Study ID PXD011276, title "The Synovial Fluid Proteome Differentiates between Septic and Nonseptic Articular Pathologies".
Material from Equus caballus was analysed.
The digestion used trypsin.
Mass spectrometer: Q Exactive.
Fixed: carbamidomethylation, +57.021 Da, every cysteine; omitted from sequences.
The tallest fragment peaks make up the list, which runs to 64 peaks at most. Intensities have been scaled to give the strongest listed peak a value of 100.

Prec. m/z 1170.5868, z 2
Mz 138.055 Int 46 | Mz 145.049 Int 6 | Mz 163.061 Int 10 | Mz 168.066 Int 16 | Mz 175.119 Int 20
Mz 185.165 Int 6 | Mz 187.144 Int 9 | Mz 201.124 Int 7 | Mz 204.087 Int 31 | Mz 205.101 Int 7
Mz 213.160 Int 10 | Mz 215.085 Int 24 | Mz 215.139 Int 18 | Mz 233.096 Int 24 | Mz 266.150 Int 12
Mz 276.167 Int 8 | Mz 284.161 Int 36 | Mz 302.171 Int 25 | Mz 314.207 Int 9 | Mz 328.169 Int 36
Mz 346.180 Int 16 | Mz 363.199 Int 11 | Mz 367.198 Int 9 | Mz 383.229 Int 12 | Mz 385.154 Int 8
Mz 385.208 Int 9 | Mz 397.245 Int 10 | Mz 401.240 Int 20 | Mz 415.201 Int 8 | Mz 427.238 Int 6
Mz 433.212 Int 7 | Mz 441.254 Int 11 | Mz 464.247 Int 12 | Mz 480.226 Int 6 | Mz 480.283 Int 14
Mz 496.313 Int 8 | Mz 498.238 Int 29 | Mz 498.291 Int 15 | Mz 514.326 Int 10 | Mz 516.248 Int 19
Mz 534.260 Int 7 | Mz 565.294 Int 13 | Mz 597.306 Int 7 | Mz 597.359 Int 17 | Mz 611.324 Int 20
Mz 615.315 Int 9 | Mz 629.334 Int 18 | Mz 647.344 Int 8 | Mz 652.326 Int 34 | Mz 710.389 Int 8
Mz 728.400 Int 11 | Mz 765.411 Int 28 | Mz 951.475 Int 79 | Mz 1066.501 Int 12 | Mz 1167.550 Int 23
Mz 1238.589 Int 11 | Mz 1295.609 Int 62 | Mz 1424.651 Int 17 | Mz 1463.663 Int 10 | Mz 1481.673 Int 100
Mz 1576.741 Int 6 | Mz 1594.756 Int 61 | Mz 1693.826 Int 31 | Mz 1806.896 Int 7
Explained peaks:
175.119: y1
276.167: y2
363.199: y3
464.247: y4
565.294: y5
652.326: y6
765.411: y7
951.475: y9
1066.501: y10
1167.550: y11
1238.589: y12
1295.609: y13
1424.651: y14
1481.673: y15
1594.756: y16
1693.826: y17
1806.896: y18
233.096: b2
346.180: b3
433.212: b4
534.260: b5
647.344: b6
1463.663: y15-H2O
1576.741: y16-H2O
215.085: b2-H2O
328.169: b3-H2O
415.201: b4-H2O
516.248: b5-H2O
629.334: b6-H2O
728.400: b7-H2O
205.101: a2
185.165: int(LV-CO)
187.144: int(TI-CO)
201.124: int(IS)
213.160: int(LV)
215.139: int(TI)
284.161: int(TIS-H2O)
302.171: int(TIS)
314.207: int(TLV)
401.240: int(STLV)
Possible peptides:
  MTISTLVLGEGATDGEISTTSTR [99%]
Mods: none
Calculated mass: 2339.1526 Da
Share of listed intensity explained: 73%
Source protein: Protein AMBP (AMBP, A0A5F5PEG5)
Residues the ladder does not order: M1-T2, G15-E16